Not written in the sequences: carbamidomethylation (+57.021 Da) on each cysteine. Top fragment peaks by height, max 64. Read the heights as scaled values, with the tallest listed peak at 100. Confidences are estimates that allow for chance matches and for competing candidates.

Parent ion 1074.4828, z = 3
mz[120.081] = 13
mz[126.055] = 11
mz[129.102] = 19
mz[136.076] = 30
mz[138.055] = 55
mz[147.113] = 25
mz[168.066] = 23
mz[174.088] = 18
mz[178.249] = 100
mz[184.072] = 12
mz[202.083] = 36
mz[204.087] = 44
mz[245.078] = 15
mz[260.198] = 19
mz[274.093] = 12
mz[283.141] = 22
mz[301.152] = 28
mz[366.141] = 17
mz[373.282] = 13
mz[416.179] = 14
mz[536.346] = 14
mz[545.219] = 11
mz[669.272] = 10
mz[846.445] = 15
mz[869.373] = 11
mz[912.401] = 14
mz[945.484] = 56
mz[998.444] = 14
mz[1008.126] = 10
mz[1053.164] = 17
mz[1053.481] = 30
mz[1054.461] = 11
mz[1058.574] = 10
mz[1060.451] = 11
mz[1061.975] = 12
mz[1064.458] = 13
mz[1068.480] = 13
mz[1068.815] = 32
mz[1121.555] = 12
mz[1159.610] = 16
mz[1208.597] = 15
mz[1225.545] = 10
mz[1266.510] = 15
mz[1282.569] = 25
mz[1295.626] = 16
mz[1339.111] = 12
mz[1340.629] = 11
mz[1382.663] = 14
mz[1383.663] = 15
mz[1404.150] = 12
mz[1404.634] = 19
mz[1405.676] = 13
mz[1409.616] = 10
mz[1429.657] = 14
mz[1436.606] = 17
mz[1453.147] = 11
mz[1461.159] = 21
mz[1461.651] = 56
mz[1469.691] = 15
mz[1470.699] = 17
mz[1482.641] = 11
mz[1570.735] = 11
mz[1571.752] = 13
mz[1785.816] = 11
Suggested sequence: NSVDELNNNVEAVSQTSSSSFQYM(ox)YLLK and a calcium ion in place of two protons (+37.947 Da), position not fixed by the fragments 90%
Labelled peaks: 147.113 (y1) | 260.198 (y2) | 373.282 (y3) | 536.346 (y4) | 846.445 (y6) | 1121.555 (y8) | 1208.597 (y9) | 1295.626 (y10) | 1382.663 (y11) | 1469.691 (y12) | 1570.735 (y13) | 1785.816 (y15) | 1061.975 (y18^2) | 1225.545 (y21^2) | 1282.569 (y22^2) | 1339.111 (y23^2) | 1461.159 (y25^2) | 202.083 (b2) | 301.152 (b3) | 416.179 (b4) | 545.219 (b5) | 1266.510 (b11) | 1436.606 (b13) | 129.102 (y1-H2O) | 184.072 (b2-H2O) | 283.141 (b3-H2O) | 869.373 (b8-NH3) | 174.088 (a2) | 1068.480 (parent-H2O^3) | 1068.815 (parent-NH3^3) | 245.078 (DE internal) | 120.081 (immonium F) | 136.076 (immonium Y) | 1383.663 (y11 isotope) | 1461.651 (y25^2 isotope) | 1470.699 (y12 isotope) | 1571.752 (y13 isotope)

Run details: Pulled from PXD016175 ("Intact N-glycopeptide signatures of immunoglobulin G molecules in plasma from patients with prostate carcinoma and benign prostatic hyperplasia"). In terms of species, the sample is from Homo sapiens. The sample: material: blood plasma, purified IgG; clinical group: prostate carcinoma; extract: HILIC N-glycopeptide enrichment. Proteolysis: trypsin. Fragment spectra were generated by HCD and measured on Orbitrap Fusion Lumos.